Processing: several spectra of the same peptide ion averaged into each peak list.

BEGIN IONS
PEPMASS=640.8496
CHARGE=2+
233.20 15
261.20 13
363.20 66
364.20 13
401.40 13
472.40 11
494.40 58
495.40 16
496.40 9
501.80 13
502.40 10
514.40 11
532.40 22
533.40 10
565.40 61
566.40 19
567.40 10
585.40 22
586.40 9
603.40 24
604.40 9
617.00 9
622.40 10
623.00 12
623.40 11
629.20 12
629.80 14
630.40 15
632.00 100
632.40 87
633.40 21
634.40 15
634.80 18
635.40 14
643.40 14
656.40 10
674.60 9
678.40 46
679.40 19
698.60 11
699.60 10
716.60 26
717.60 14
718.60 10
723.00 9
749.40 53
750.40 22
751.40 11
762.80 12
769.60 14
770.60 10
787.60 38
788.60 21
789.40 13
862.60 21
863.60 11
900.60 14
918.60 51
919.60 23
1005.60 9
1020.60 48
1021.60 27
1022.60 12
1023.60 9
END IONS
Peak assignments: 233.20 a2 | 261.20 b2 | 363.20 y3 | 364.20 y3 isotope | 494.40 y4 | 495.40 y4 isotope | 514.40 b5-H2O | 532.40 b5 | 533.40 b5 isotope | 565.40 y5 | 566.40 y5 isotope | 585.40 b6-H2O | 586.40 b6-H2O isotope | 603.40 b6 | 604.40 b6 isotope | 632.00 p-H2O++ | 678.40 y6 | 679.40 y6 isotope | 698.60 b7-H2O | 716.60 b7 | 717.60 b7 isotope | 749.40 y7 | 750.40 y7 isotope | 769.60 b8-H2O | 787.60 b8 | 788.60 b8 isotope | 862.60 y8 | 863.60 y8 isotope | 900.60 b9-H2O | 918.60 b9 | 919.60 b9 isotope | 1005.60 b10 | 1020.60 y10 | 1021.60 y10 isotope
Possible sequences:
- FLSALALAMSEK	very strong
Modified residues: none
Molecular formula: C58H97N13O17S
Theoretical neutral mass: 1279.6846 Da
Share of listed intensity explained: 68%
Bond coverage: 8 of 11
Order not shown by the fragments: F1-L2, S3-A4, E11-K12

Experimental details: Organism of origin: Danio rerio. Dissociation method: CID. The fragment scans are low resolution (about ±0.5 m/z).